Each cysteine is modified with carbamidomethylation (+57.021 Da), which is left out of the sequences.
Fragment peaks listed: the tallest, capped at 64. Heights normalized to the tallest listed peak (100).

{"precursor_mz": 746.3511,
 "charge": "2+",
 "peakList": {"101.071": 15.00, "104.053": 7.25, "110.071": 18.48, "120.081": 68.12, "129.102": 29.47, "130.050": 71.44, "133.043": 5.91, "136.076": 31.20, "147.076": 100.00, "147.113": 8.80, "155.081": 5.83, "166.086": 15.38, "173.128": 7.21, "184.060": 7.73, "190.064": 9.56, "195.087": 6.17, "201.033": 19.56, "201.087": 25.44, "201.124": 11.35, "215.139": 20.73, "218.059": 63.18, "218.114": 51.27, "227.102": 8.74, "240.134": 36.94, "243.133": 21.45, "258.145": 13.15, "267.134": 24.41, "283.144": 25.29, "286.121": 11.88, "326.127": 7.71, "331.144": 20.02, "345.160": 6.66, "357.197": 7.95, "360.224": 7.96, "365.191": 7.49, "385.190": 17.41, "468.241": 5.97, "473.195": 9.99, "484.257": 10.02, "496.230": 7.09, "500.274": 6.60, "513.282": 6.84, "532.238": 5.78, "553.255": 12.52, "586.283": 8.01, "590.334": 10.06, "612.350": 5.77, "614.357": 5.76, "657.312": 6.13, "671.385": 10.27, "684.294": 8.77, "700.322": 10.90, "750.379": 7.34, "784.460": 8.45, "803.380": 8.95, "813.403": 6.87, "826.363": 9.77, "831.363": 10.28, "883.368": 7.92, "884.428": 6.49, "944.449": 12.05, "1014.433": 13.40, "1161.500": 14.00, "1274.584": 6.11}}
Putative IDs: {"GCLMGGIHGMFLAQ": "very strong, 99%"}
Modifications: only the fixed ones
Calculated monoisotopic mass: 1490.6832 Da
Precursor mass error: +2.9 ppm
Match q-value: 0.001
Source protein: Ketol-acid reductoisomerase, mitochondrial (ilv-2, P38674)
Protein positions: 267-280
Residues whose order the peaks leave open: G1-C2, M4-I7, G9-M10
Fragment annotation: 101.071 Imm-Q | 104.053 Imm-M | 110.071 Imm-H | 120.081 Imm-F | 130.050 y1-NH3+ | 133.043 Imm-C(cam) | 147.076 y1+ | 190.064 a2+ | 195.087 int(HG) | 201.087 y2-NH3+ | 218.059 b2+ | 218.114 y2+ | 326.127 int(HGM) | 331.144 b3+ | 365.191 int(GGIH) | 473.195 int(HGMF) | 803.380 y7+ | 826.363 b8+ | 1014.433 b10+ | 1161.500 b11+ | 1274.584 b12+

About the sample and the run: Sample: Neurospora crassa. Experimental condition: strain: FGSC 2489; genotype: wild type; medium: Vogel's salts, pre-grown on 2% sucrose; treatment: glucomannodextrins; dose: 2 mM; time: 2 minute. Digestion: trypsin. Mass spectrometer used: Q Exactive.